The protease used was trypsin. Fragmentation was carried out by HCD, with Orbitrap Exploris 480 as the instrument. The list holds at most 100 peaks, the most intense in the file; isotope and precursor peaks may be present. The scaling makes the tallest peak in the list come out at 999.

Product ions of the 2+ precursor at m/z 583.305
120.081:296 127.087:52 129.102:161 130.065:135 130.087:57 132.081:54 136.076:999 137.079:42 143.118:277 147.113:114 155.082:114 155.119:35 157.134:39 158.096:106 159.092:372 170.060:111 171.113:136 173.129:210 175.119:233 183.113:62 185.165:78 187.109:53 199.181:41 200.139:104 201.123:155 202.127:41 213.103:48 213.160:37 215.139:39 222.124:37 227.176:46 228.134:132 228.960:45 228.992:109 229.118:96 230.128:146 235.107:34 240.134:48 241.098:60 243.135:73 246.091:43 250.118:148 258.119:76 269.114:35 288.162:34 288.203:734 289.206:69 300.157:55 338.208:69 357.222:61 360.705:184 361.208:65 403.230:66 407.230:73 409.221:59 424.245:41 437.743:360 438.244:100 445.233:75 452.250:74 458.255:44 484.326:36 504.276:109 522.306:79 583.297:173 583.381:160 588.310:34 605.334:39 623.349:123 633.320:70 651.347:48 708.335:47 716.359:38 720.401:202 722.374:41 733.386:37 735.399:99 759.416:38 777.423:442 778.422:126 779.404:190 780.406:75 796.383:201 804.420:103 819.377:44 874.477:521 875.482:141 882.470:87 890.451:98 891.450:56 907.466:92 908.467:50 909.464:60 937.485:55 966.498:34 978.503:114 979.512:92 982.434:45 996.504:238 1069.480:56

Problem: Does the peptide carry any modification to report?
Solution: No modification to report.

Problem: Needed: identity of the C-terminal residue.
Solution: That is arginine (R).

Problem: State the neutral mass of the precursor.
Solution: A neutral mass of 1164.595 Da follows from (m/z − 1.00728) × 2.

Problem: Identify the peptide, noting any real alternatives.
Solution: AGYPGPTLFSR
Reliability: 0.99

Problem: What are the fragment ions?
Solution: {"120.081": "Imm-F", "136.076": "Imm-Y", "137.079": "Imm-Y 13C", "175.119": "y1", "360.705": "y6 2+", "361.208": "y6 2+ 13C", "409.221": "y3", "437.743": "y8 2+", "438.244": "y8 2+ 13C", "522.306": "y4", "605.334": "y5-H2O", "623.349": "y5", "720.401": "y6", "759.416": "y7-H2O", "777.423": "y7", "778.422": "y7 13C", "874.477": "y8", "875.482": "y8 13C"}

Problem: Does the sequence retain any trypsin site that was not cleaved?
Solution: The peptide contains none.